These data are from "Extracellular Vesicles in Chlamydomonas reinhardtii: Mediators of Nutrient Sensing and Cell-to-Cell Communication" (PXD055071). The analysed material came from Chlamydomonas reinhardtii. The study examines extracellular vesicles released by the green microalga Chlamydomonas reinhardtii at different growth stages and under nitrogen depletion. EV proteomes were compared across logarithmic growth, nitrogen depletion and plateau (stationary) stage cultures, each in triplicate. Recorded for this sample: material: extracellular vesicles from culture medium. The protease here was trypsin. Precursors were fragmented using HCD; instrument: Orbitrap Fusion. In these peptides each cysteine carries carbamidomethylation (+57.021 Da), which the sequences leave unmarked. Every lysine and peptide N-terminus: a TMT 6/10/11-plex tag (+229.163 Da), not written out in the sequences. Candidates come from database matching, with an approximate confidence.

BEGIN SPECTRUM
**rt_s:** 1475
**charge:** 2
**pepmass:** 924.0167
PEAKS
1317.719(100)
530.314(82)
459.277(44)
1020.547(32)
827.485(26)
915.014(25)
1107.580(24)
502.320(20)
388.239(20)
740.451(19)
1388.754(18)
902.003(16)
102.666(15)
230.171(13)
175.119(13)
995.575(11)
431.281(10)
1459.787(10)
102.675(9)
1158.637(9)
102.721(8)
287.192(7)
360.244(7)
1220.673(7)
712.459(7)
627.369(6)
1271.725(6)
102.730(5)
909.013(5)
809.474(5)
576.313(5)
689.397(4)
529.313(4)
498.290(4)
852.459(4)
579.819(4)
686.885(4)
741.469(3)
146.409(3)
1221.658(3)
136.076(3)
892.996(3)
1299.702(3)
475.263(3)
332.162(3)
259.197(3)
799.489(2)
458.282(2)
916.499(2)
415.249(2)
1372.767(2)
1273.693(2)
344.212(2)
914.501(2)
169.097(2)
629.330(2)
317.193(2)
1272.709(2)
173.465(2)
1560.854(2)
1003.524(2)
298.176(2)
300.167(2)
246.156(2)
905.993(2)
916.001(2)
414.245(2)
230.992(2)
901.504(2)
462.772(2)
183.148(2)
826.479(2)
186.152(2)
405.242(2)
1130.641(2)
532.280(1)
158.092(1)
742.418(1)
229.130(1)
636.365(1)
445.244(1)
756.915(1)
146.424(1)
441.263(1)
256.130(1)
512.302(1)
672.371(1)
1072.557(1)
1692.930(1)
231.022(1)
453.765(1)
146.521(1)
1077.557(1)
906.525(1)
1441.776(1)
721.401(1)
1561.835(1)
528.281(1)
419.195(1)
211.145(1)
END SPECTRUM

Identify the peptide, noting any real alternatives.
GTAAPISPAYLTSAAAR
Confidence in the match: very strong

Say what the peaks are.
  136.076 immonium Y
  158.092 y1-NH3
  169.097 int. AP
  175.119 y1
  183.148 int. PI-CO
  211.145 int. PI
  229.130 y2-NH3
  230.171 cleaved tag
  246.156 y2
  256.130 int. SPA
  259.197 a1
  287.192 b1
  298.176 int. PIS
  300.167 y3-NH3
  317.193 y3
  332.162 int. PAY
  360.244 a2
  388.239 b2
  419.195 int. SPAY
  431.281 a3
  441.263 b3-H2O
  445.244 int. PAYL
  459.277 b3
  475.263 y5
  502.320 a4
  512.302 b4-H2O
  530.314 b4
  576.313 y6
  627.369 b5
  629.330 int. PISPAY
  672.371 y7-NH3
  689.397 y7
  712.459 a6
  721.401 y15-H2O++
  740.451 b6
  799.489 a7
  809.474 b7-H2O
  827.485 b7
  852.459 y8
  906.525 b8-H2O
  915.014 parent-H2O++
  995.575 b9
  1003.524 y10-NH3
  1020.547 y10
  1107.580 y11
  1130.641 a10
  1158.637 b10
  1220.673 y12
  1271.725 b11
  1299.702 y13-H2O
  1317.719 y13
  1372.767 b12
  1388.754 y14
  1560.854 y16

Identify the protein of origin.
Uncharacterized protein (CHLRE_09g392867v5, A0A2K3DCH9), residues 1356 to 1372; number of other genes with the same peptide: 1.

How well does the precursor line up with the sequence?
The m/z calculates to 924.0149, so the error is +2.0 ppm.